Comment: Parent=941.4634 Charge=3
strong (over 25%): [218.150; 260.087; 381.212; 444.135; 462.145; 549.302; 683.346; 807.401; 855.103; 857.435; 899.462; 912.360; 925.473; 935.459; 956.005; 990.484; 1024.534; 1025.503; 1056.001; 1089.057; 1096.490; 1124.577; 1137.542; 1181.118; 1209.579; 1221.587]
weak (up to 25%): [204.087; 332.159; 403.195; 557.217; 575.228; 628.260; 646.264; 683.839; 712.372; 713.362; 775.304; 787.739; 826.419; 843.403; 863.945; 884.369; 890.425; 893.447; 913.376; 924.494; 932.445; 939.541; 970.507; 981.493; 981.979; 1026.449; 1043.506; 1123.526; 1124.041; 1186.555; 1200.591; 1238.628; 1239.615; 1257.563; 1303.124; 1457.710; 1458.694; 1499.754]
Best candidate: SGDSDLAEHIAIRPTSETVMYPAYAK
Match confidence: 0.99
Mods: none
Chemical formula: C123H192N32O42S
Mass error: +3.2 ppm
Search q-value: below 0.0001
Protein match: Bifunctional glutamate/proline--tRNA ligase (A0A7M7QFY7)
Location: 1294-1319
Fragment ions:
- 218.15: y2 +AK
- 381.21: y3 +Y
- 549.30: y5 +PA
- 712.37: y6 +Y
- 843.40: y7 +M
- 1043.51: y9 +TV
- 1457.71: y13
- 807.40: y14^2 +R
- 863.95: y15^2 +I
- 899.46: y16^2 +A
- 956.01: y17^2 +I
- 1024.53: y18^2 +H
- 1089.06: y19^2 +E
- 1124.58: y20^2 +A
- 1181.12: y21^2 +L
- 1238.63: y22^2 +D
- 855.10: y23^3 +S
- 893.45: y24^3 +D
- 260.09: b3 +SGD
- 462.15: b5 +SD
- 575.23: b6 +L
- 646.26: b7 +A
- 775.30: b8 +E
- 912.36: b9 +H
- 1096.49: b11 +IA
- 1209.58: b12 +I
- 683.35: b13^2 +R
- 890.43: b17^2
- 990.48: b19^2 +TV
- 1056.00: b20^2 +M
- 1137.54: b21^2 +Y
- 1221.59: b23^2 +PA
- 1303.12: b24^2 +Y
- 1025.50: y9-H2O
- 444.14: b5-H2O
- 557.22: b6-H2O
- 628.26: b7-H2O
- 932.45: b18-NH3^2
- 981.49: b19-H2O^2
- 981.98: b19-NH3^2
- 884.37: a9
- 935.46: precursor-H2O^3
- 332.16: int. YPA
- 403.20: int. PAYA

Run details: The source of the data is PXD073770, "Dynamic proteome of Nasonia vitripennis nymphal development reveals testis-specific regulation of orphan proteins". Taxon: Nasonia vitripennis. Digestion protease: trypsin. The instrument was Q Exactive HF.